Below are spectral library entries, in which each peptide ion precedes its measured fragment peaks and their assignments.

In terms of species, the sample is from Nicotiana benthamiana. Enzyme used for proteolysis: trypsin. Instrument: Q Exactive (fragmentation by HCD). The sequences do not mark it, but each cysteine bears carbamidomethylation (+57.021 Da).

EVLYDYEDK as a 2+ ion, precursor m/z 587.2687
- 155.118 (26)
- 156.101 (43)
- 158.092 (25)
- 159.091 (53)
- 173.128 (40)
- 174.054 (46)
- 175.119 (191)
- 183.113 (517)
- 185.164 (30)
- 198.087 (73)
- 200.138 (28)
- 201.123 (999) = a(2)
- 207.113 (121)
- 211.108 (232) = b(2)-H2O
- 226.118 (66)
- 228.134 (154)
- 229.118 (351) = b(2)
- 230.114 (41)
- 235.107 (34)
- 242.113 (24)
- 243.109 (58)
- 244.128 (44) = y(2)-H2O
- 246.155 (25)
- 249.159 (208) = internal LY-CO
- 251.102 (96) = internal YD-CO
- 261.155 (92)
- 262.140 (280) = y(2)
- 277.154 (44) = internal LY
- 279.097 (159) = internal YD
- 286.150 (31)
- 290.116 (35)
- 293.113 (37) = internal YE
- 296.196 (33)
- 297.157 (28)
- 303.177 (108)
- 307.144 (32)
- 309.119 (26)
- 318.144 (52)
- 324.191 (73) = b(3)-H2O
- 339.167 (34)
- 344.172 (67)
- 352.656 (29)
- 356.192 (70)
- 373.172 (123) = y(3)-H2O
- 389.185 (29)
- 391.181 (154) = y(3)
- 395.192 (39)
- 402.245 (153)
- 408.139 (122) = internal DYE
- 416.672 (28) = y(6)++
- 425.216 (71)
- 442.160 (55) = internal YDY
- 457.215 (104)
- 463.774 (96)
- 465.211 (46)
- 466.734 (29)
- 491.222 (30)
- 498.735 (27)
- 512.282 (40)
- 515.329 (251)
- 523.166 (41) = internal DYED
- 526.265 (25)
- 554.245 (413) = y(4)
- 555.799 (38)
- 560.279 (29)
- 568.344 (201)
- 571.204 (24) = internal YDYE
- 607.253 (141)
- 612.278 (67)
- 628.414 (112)
- 651.266 (40) = y(5)-H2O
- 659.353 (54)
- 665.332 (28)
- 669.269 (674) = y(5)
- 684.287 (29)
- 686.228 (42)
- 715.445 (391)
- 723.312 (32)
- 740.338 (61)
- 769.389 (28)
- 769.949 (27)
- 785.425 (29)
- 786.415 (78)
- 814.320 (27) = y(6)-H2O
- 816.348 (28)
- 816.495 (380)
- 832.335 (892) = y(6)
- 839.404 (36)
- 849.424 (63)
- 885.486 (42)
- 913.429 (35)
- 926.549 (25)
- 927.527 (60)
- 940.456 (85)
- 944.550 (241)
- 945.408 (532) = y(7)
- 1041.578 (27)
- 1058.593 (39)
- 1069.557 (24)
- 1070.556 (26)
Posterior probability: 0.99

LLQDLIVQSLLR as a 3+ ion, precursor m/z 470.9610
- 157.133 (114)
- 159.091 (193)
- 170.059 (128)
- 171.562 (55)
- 173.127 (101) = internal SL-CO
- 175.118 (431) = y(1)
- 181.879 (65)
- 183.110 (73) = internal SL-H2O
- 185.164 (101)
- 187.143 (162)
- 199.180 (253) = a(2)
- 201.122 (163) = internal SL
- 225.192 (68)
- 225.869 (66)
- 227.175 (187) = b(2)
- 228.134 (78) = internal VQ
- 229.117 (138) = internal DL
- 242.149 (80) = internal LQ
- 244.090 (159) = internal QD
- 254.095 (80)
- 271.174 (105) = y(2)-NH3
- 272.172 (96)
- 288.202 (138) = y(2)
- 308.100 (63)
- 342.200 (159) = internal DLI
- 357.176 (186) = internal LQD
- 375.924 (89)
- 381.800 (67)
- 401.287 (144) = y(3)
- 424.250 (73)
- 425.242 (98)
- 426.796 (70)
- 442.263 (82) = internal QSLL
- 443.027 (93)
- 444.252 (101)
- 453.230 (174) = b(4)-NH3
- 455.285 (146)
- 467.133 (85)
- 488.319 (703) = y(4)
- 538.331 (76)
- 555.350 (196) = a(5)
- 583.340 (385) = b(5)
- 598.371 (135) = y(5)-H2O
- 599.349 (350) = y(5)-NH3
- 616.373 (999) = y(5)
- 630.337 (135)
- 696.433 (86) = b(6)
- 698.425 (78) = y(6)-NH3
- 715.441 (539) = y(6)
- 725.465 (72)
- 1051.939 (64)
Posterior probability: 0.99

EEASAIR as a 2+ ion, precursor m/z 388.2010
- 150.056 (58)
- 152.071 (40)
- 156.113 (49)
- 158.092 (75) = y(1)-NH3
- 159.076 (172)
- 167.056 (227)
- 167.082 (136)
- 168.066 (43)
- 173.092 (41)
- 173.129 (87)
- 175.119 (421) = y(1)
- 181.886 (38)
- 185.164 (44)
- 195.077 (231)
- 197.129 (49)
- 198.124 (42)
- 201.123 (74)
- 212.103 (37)
- 213.087 (246)
- 217.927 (36)
- 223.064 (639)
- 225.026 (36)
- 225.044 (335)
- 231.097 (192) = a(2)
- 231.924 (42)
- 232.141 (99)
- 233.129 (62)
- 241.082 (282) = b(2)-H2O
- 242.150 (41)
- 244.165 (89)
- 249.122 (71)
- 252.875 (51)
- 252.899 (56)
- 258.251 (43)
- 259.093 (52) = b(2)
- 267.133 (176)
- 271.176 (123) = y(2)-NH3
- 276.854 (38)
- 281.049 (73)
- 281.144 (45)
- 285.010 (260)
- 288.203 (329) = y(2)
- 297.084 (38)
- 299.062 (382)
- 300.134 (82)
- 303.021 (57)
- 311.885 (45)
- 312.122 (57) = b(3)-H2O
- 312.873 (104)
- 333.189 (111)
- 342.214 (43) = y(3)-NH3
- 343.235 (41)
- 345.920 (38)
- 346.885 (73)
- 347.900 (44)
- 355.070 (999)
- 359.241 (450) = y(3)
- 369.841 (49)
- 371.104 (47)
- 373.083 (90)
- 381.141 (88)
- 399.152 (57) = b(4)-H2O
- 416.223 (266)
- 428.260 (42) = y(4)-H2O
- 429.248 (39) = y(4)-NH3
- 440.375 (35)
- 446.273 (738) = y(4)
- 446.333 (48)
- 480.225 (246)
- 499.301 (64) = y(5)-H2O
- 500.283 (58) = y(5)-NH3
- 515.298 (59)
- 517.310 (885) = y(5)
- 546.287 (54)
- 562.252 (45)
- 570.309 (39)
- 576.319 (38)
- 618.324 (56)
- 628.348 (42) = y(6)-H2O
- 646.356 (85) = y(6)
- 664.311 (59)
Posterior probability: 0.99

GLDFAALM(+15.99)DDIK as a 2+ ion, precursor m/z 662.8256
- 155.080 (100)
- 157.133 (72)
- 159.090 (482)
- 169.096 (95)
- 170.059 (171)
- 171.113 (748) = b(2)
- 173.091 (72)
- 173.129 (207)
- 175.119 (575)
- 183.111 (76)
- 183.148 (99)
- 185.127 (106)
- 185.165 (362)
- 191.117 (124)
- 197.127 (102)
- 199.107 (120)
- 199.179 (111)
- 200.138 (96)
- 201.123 (281)
- 204.133 (79)
- 211.143 (82)
- 213.160 (223)
- 214.153 (78)
- 215.138 (106)
- 219.111 (177)
- 221.127 (75)
- 227.066 (74)
- 227.102 (231)
- 228.133 (79)
- 229.116 (210)
- 229.153 (79)
- 233.165 (91)
- 235.107 (489)
- 242.149 (171)
- 243.133 (93)
- 244.165 (225)
- 245.075 (92)
- 257.159 (121)
- 260.196 (368) = y(2)
- 263.102 (307)
- 265.119 (206)
- 274.102 (164)
- 285.154 (136)
- 286.139 (950) = b(3)
- 293.111 (128)
- 311.169 (72)
- 312.181 (80)
- 316.164 (72)
- 333.192 (248)
- 334.139 (280) = internal DFA
- 340.185 (78)
- 357.176 (128)
- 378.095 (85) = internal M(+15.99)DD
- 389.129 (120)
- 391.159 (166)
- 405.212 (138) = a(4)
- 431.225 (75)
- 433.210 (79) = b(4)
- 448.646 (103)
- 476.249 (90) = a(5)
- 490.253 (215) = y(4)
- 491.178 (153) = internal LM(+15.99)DD
- 504.243 (77) = b(5)
- 512.297 (219)
- 531.782 (75)
- 543.291 (156)
- 551.229 (77)
- 560.277 (83)
- 562.212 (98)
- 573.291 (113) = y(5)-CH4SO
- 618.769 (95)
- 625.379 (245)
- 633.258 (127)
- 637.285 (367) = y(5)
- 659.342 (128)
- 676.235 (154)
- 686.374 (246) = y(6)-CH4SO
- 723.396 (72)
- 740.409 (315)
- 750.367 (414) = y(6)
- 757.408 (551) = y(7)-CH4SO
- 818.438 (96)
- 819.446 (206)
- 821.406 (999) = y(7)
- 828.448 (544) = y(8)-CH4SO
- 871.485 (73)
- 887.467 (145)
- 892.444 (782) = y(8)
- 932.536 (98)
- 933.519 (82)
- 958.512 (230)
- 975.512 (234) = y(9)-CH4SO
- 976.528 (99)
- 995.352 (177)
- 1039.510 (218) = y(9)
- 1073.536 (280)
- 1090.534 (215) = y(10)-CH4SO
- 1114.540 (235) = b(11)-CH4SO
- 1154.541 (272) = y(10)
- 1201.582 (152)
Posterior probability: 0.99